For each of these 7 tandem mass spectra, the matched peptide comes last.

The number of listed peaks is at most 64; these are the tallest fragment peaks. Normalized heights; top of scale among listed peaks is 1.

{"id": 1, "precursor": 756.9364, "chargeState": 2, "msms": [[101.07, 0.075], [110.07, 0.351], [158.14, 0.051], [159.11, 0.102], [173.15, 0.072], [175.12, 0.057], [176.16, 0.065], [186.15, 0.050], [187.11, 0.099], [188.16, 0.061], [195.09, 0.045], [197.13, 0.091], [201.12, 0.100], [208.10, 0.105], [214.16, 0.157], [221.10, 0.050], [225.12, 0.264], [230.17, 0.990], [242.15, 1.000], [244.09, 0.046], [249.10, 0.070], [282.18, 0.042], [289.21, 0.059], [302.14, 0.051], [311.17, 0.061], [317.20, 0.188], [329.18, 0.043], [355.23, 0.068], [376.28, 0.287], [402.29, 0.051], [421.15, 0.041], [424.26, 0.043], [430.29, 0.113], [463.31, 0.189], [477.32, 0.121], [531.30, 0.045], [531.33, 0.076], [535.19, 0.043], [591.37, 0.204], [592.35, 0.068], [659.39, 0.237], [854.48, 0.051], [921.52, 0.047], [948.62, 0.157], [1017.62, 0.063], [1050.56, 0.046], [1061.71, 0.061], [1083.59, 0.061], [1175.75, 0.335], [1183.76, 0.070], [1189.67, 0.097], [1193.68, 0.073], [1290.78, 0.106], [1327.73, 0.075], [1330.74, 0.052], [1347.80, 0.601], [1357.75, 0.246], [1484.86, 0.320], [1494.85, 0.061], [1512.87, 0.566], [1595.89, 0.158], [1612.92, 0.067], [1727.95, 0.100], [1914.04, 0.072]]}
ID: (tmt)-SLTQVYESK(tmt)
Match probability: 0.99
What each peak is: Imm-Q 101.07 | intact tag 230.17 | a1 289.21 | b1 317.20 | y1 376.28 | a2 402.29 | b2 430.29 | y2 463.31 | b3 531.33 | y3 592.35 | b4 659.39 | y5 854.48 | b6 921.52 | b7 1050.56 | y7 1083.59 | prec 1512.87

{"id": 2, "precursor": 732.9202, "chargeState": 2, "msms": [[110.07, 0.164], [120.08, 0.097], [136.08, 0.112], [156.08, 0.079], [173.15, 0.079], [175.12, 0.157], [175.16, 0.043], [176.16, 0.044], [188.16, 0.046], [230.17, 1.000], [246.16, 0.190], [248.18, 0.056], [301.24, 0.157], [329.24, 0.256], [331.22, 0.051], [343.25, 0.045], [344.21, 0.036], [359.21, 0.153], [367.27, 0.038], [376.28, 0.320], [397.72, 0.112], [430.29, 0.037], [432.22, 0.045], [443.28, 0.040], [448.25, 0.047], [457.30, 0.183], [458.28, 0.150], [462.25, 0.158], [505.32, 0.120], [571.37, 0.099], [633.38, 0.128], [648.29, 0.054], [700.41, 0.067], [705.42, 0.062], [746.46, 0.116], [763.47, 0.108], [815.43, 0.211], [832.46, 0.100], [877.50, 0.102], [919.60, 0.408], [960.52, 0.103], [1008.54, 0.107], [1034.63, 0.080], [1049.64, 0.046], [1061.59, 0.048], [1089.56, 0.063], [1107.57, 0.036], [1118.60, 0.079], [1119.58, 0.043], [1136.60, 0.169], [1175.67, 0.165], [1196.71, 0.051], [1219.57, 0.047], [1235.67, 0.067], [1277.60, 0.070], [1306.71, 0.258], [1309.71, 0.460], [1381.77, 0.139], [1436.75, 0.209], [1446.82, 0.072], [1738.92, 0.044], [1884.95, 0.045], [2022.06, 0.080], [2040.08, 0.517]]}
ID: (tmt)-VQMMLQEK(tmt)
Match probability: 0.99
What each peak is: intact tag 230.17 | a1 301.24 | b1 329.24 | y1 376.28 | b2 457.30 | y2 505.32 | y3 633.38 | y4 746.46 | b5-NH3 815.43 | b5 832.46 | y5 877.50 | b6 960.52 | y6 1008.54 | b7 1089.56 | y7-H2O 1118.60 | y7-NH3 1119.58 | y7 1136.60

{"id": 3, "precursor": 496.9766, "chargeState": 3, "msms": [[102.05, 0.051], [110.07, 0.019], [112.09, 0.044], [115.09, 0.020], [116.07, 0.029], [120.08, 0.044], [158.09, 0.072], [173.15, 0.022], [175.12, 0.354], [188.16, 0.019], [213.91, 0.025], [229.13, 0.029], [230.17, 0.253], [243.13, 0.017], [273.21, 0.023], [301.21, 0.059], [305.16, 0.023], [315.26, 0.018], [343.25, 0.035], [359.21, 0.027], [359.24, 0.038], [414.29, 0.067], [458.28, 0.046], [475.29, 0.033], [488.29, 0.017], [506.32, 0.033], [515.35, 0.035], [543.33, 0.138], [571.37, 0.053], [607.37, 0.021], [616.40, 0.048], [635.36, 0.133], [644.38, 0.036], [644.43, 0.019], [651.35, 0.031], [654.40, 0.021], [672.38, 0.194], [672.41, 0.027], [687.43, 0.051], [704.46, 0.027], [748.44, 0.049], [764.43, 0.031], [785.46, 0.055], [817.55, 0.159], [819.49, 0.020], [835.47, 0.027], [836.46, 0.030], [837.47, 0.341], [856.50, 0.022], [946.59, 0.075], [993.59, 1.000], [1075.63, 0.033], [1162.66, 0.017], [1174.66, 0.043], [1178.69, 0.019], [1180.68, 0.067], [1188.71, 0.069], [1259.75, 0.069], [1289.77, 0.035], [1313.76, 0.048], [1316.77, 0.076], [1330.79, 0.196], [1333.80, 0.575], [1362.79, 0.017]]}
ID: (tmt)-ALEELATK(tmt)R
Match probability: 0.99
What each peak is: Imm-E 102.05 | Imm-R-NH3 112.09 | y1-NH3 158.09 | y1 175.12 | intact tag 230.17 | a1 273.21 | b1 301.21 | y7+++ 359.21 | b2 414.29 | y2-NH3 515.35 | b3 543.33 | y3-NH3 616.40 | a4 644.38 | b4 672.38 | y4-NH3 687.43 | y4 704.46 | b5 785.46 | y5 817.55 | b6 856.50 | y6 946.59 | y7 1075.63 | y8 1188.71

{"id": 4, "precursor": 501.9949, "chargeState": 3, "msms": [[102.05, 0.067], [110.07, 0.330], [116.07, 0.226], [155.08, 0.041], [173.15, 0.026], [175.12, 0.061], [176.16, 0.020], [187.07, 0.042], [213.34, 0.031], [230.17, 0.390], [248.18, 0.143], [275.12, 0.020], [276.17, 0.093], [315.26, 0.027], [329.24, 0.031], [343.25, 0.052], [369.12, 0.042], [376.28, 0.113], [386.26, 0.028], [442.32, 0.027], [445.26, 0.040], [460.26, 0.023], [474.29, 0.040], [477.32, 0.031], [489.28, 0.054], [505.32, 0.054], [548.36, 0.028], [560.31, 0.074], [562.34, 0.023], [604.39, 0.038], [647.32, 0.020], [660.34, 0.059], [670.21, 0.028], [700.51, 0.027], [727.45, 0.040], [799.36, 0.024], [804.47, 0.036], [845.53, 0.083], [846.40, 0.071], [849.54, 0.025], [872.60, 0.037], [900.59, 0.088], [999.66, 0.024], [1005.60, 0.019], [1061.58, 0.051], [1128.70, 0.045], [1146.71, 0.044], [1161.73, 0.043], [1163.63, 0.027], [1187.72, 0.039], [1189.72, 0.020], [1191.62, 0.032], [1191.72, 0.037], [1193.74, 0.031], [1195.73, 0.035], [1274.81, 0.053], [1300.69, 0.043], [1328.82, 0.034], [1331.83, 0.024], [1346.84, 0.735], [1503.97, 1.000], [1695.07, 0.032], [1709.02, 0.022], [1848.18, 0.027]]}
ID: (tmt)-LK(tmt)AEVEK(tmt)
Match probability: 0.90
What each peak is: Imm-E 102.05 | intact tag 230.17 | a1 315.26 | b1 343.25 | y1 376.28 | y2 505.32 | y3 604.39 | b2 700.51 | y5 804.47 | a4 872.60 | b4 900.59 | b5 999.66 | b6 1128.70 | y6 1161.73 | prec 1503.97

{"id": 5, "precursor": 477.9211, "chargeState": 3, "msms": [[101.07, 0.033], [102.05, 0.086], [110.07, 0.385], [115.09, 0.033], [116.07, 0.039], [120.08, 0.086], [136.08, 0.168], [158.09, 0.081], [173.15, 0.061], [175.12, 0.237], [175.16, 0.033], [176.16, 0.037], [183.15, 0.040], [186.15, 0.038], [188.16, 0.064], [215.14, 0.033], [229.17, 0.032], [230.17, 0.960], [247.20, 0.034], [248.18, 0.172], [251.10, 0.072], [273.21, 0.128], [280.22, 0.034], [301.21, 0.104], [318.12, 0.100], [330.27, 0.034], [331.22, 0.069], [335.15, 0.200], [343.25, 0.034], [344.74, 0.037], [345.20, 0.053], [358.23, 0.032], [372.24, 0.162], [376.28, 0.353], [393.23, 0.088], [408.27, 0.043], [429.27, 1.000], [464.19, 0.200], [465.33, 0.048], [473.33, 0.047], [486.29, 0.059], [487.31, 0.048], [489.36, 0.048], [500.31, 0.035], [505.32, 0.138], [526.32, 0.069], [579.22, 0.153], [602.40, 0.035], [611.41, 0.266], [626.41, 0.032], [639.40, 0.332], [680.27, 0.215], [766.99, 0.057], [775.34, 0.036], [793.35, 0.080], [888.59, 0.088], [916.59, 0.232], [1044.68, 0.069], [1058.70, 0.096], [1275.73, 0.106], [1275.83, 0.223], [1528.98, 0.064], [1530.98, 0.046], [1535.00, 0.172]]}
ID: (tmt)-AAGPLLTDEC(cam)R
Match probability: 0.99
What each peak is: Imm-E 102.05 | y1-NH3 158.09 | y1 175.12 | intact tag 230.17 | a1 273.21 | b1 301.21 | y2-NH3 318.12 | y2 335.15 | b2 372.24 | b3 429.27 | y3 464.19 | b4 526.32 | y4 579.22 | a5 611.41 | b5 639.40 | y5 680.27 | y6-H2O 775.34 | y6 793.35

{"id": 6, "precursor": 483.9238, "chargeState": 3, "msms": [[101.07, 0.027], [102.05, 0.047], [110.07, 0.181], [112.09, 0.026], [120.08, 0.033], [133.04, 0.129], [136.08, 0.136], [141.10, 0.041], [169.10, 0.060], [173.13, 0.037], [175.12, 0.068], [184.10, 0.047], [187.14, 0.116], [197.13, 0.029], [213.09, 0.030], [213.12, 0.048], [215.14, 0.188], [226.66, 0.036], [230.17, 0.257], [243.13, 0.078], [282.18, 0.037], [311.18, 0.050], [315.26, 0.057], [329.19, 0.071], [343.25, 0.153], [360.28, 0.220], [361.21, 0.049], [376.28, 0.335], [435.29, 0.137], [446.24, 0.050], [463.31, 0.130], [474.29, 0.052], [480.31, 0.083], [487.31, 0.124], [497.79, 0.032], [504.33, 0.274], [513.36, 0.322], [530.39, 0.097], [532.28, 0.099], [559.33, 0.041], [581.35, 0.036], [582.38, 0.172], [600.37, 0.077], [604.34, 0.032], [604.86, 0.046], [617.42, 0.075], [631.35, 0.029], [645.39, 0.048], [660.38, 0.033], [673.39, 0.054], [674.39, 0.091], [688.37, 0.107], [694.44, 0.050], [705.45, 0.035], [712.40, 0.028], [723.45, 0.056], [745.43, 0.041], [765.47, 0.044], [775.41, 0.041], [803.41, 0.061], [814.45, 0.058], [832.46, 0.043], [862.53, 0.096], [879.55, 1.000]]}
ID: (tmt)-SELEMVSGNVR
Match probability: 0.90
What each peak is: Imm-E 102.05 | Imm-R-NH3 112.09 | y1 175.12 | intact tag 230.17 | b2 446.24 | y5 532.28 | b3 559.33 | y6 631.35 | a4 660.38 | b4 688.37

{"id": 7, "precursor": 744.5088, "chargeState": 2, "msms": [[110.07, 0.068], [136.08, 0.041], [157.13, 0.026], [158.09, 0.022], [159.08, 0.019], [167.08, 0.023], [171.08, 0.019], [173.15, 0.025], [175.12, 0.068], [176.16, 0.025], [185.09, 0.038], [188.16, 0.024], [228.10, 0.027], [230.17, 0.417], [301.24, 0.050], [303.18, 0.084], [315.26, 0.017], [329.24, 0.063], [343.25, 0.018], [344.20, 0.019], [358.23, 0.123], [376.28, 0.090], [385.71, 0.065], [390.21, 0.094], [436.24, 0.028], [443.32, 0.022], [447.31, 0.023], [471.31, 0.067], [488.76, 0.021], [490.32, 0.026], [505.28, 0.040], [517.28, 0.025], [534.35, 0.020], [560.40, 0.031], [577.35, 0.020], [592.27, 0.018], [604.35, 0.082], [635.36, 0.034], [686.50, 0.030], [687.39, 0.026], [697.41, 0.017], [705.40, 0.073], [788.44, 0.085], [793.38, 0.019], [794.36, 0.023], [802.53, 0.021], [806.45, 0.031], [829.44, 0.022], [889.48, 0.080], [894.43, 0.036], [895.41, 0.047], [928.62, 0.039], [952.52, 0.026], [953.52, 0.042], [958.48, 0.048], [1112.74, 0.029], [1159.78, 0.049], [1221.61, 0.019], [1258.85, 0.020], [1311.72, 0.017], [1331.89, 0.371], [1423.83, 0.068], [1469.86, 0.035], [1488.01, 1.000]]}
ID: (tmt)-VK(tmt)LELAK(tmt)
Match probability: 0.90
What each peak is: intact tag 230.17 | a1 301.24 | b1 329.24 | y1 376.28 | y2 447.31 | y3 560.40 | b2 686.50 | y5 802.53 | b4 928.62 | b6 1112.74 | y6 1159.78 | prec 1488.01

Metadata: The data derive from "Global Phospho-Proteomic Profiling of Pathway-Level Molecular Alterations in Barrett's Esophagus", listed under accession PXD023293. The sample was obtained from Homo sapiens. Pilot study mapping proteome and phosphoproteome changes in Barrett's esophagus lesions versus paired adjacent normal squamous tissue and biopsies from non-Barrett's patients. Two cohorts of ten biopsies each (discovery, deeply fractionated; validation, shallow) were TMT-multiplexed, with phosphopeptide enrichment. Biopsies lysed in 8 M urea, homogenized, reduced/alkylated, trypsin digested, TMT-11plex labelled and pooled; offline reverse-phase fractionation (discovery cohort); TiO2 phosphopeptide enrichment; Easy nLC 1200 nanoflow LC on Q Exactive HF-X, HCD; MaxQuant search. Enzyme used for proteolysis: trypsin. Run on Q Exactive HF-X. The peak lists were processed by MaxQuant, which moves fragments of known charge to their 1+ m/z.